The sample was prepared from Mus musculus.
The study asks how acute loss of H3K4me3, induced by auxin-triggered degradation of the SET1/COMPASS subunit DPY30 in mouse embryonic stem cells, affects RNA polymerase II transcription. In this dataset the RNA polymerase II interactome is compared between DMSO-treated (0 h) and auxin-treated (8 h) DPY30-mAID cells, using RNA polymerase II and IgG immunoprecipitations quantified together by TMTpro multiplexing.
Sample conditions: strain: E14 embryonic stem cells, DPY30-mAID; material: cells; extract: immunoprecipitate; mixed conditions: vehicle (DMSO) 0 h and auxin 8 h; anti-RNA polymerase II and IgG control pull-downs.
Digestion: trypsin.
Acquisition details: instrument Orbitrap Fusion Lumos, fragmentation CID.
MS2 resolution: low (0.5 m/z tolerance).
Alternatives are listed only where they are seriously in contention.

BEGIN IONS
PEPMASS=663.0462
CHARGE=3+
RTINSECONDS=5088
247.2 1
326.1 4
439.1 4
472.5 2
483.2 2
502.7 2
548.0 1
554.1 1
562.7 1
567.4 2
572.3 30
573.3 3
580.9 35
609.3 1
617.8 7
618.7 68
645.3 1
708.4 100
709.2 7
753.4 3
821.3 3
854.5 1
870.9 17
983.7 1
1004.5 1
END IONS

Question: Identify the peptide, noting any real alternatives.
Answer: [+304.2071]-TFTVTEK[+304.2071]PEVID (99%)

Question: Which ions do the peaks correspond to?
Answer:
247.2,y2
502.7,y6++
567.4,y7++
572.3,y5
573.3,y5 iso1
617.8,y8++
708.4,b7++
753.4,b4
821.3,b9++
854.5,b5
870.9,b10++

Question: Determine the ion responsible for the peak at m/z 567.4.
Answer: The peak at m/z 567.4 is y7++: the last 7 residues (EKPEVID), charge 2+.

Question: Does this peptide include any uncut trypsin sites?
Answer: None were missed.

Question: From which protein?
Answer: Immunoglobulin G-binding protein G (spg, P06654, Streptococcus sp.), residues 277 to 288.

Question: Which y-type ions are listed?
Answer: y2, y5, y6, y7 and y8.